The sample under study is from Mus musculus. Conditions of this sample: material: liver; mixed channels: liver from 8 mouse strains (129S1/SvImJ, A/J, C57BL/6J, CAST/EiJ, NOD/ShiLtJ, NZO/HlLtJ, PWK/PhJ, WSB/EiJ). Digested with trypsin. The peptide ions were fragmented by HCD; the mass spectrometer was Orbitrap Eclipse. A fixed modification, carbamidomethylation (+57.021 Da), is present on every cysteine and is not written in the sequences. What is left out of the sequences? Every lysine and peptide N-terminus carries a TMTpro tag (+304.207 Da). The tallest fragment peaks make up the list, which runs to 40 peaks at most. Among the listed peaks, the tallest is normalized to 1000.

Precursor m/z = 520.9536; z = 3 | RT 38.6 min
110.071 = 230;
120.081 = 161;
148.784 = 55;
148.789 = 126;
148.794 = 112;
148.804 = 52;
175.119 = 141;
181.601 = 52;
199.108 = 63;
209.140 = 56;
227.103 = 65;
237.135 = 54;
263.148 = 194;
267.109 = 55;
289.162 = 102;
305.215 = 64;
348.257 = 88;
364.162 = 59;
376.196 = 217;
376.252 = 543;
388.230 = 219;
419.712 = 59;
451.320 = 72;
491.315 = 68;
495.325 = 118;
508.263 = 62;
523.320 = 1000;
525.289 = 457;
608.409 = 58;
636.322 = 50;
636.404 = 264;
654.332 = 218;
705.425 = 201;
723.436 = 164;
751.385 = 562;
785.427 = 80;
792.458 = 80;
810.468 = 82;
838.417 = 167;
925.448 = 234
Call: AFLSSPEHVNR
ID confidence: firm
Elemental formula: C63[13C]7H110N18[15N]2O20 | Calculated monoisotopic mass: 1559.8381 Da | Precursor mass error: +0.6 ppm | Matched intensity: 91% | Cleavages seen: 10 of 10 | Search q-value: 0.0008 | Neutral mass: 1559.839 Da | Residues the ladder does not order: none
Peak assignments:
175.119: y(1) +R
289.162: y(2) +N
388.230: y(3) +V
525.289: y(4) +H
263.148: y(4) 2+
654.332: y(5) +E
751.385: y(6) +P
376.196: y(6) 2+
838.417: y(7) +S
419.712: y(7) 2+
925.448: y(8) +S
376.252: b(1) +A
523.320: b(2) +F
636.404: b(3) +L
723.436: b(4) +S
810.468: b(5) +S
508.263: y(4)-NH3
636.322: y(5)-H2O
705.425: b(4)-H2O
792.458: b(5)-H2O
348.257: a(1)
495.325: a(2)
608.409: a(3)
199.108: internal PE-CO
209.140: internal HV-CO
227.103: internal PE
237.135: internal HV
267.109: internal EH
364.162: internal PEH
110.071: imm(H)
120.081: imm(F)
305.215: intact tag